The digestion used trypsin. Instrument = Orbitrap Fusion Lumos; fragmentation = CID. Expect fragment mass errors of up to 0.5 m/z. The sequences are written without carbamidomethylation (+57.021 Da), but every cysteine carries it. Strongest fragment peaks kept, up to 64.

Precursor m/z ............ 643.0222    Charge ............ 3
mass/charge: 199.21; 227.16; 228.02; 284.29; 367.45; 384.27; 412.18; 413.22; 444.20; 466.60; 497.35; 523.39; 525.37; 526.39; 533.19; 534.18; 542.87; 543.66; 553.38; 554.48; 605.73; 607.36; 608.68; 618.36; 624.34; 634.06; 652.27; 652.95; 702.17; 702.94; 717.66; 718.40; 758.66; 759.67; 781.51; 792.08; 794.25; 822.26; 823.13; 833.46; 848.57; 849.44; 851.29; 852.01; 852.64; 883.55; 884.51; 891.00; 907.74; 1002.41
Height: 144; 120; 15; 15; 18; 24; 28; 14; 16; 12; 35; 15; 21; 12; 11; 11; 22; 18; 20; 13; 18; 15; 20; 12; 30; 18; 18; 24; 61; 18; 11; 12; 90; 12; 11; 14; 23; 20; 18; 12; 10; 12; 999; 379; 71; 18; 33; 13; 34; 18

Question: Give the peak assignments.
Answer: 702.17 y(12)++, 758.66 y(13)++, 794.25 y(14)++, 851.29 y(16)++, 907.74 y(17)++, 227.16 b(2), 412.18 b(5), 525.37 b(6), 624.34 b(7), 199.21 a(2), 384.27 a(5), 497.35 a(6)

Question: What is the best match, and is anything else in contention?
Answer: LIGGALVESVLMHYPATR (confidence 99%)

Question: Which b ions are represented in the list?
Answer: b2, b5, b6 and b7.

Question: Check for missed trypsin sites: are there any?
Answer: Zero missed sites.

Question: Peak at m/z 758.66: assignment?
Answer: Peak m/z 758.66 -> y(13)++: the last 13 residues (LVESVLMHYPATR), charge 2+.

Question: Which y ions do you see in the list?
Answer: y12, y13, y14, y16 and y17.